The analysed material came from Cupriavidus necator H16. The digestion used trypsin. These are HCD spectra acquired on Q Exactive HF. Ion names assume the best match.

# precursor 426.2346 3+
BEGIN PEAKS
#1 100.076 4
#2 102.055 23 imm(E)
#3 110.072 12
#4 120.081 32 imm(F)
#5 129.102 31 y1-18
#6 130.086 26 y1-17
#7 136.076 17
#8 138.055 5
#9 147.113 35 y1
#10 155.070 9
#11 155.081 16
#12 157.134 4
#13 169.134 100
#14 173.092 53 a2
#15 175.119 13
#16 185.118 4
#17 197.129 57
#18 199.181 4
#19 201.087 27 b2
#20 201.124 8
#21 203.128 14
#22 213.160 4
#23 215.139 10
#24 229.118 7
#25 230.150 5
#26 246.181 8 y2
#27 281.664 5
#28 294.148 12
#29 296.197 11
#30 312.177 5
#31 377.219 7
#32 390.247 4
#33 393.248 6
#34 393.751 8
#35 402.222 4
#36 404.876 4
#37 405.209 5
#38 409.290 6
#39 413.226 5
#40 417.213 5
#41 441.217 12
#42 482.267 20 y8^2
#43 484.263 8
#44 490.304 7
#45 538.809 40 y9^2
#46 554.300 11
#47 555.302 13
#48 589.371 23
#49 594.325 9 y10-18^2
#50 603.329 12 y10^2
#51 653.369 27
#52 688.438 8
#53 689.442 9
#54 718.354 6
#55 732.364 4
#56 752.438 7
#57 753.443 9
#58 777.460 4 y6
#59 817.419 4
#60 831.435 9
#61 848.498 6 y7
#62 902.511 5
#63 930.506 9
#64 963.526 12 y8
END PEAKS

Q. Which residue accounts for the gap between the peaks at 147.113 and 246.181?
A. Subtraction gives 99.068, which matches the residue mass of valine (V) (99.068).

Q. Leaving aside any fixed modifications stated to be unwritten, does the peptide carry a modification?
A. The answer is no.

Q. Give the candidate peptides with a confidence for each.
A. AEIDAFREVVK
Estimated probability: 0.99
Competing matches: n/a

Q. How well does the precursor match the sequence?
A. Theoretical m/z = 426.2347, thus error = -0.3 ppm.

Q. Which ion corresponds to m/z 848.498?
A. That's y7 at m/z 848.498, in other words the last 7 residues (AFREVVK), charge 1+.

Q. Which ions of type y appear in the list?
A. y1, y2, y6, y7, y8, y9 and y10.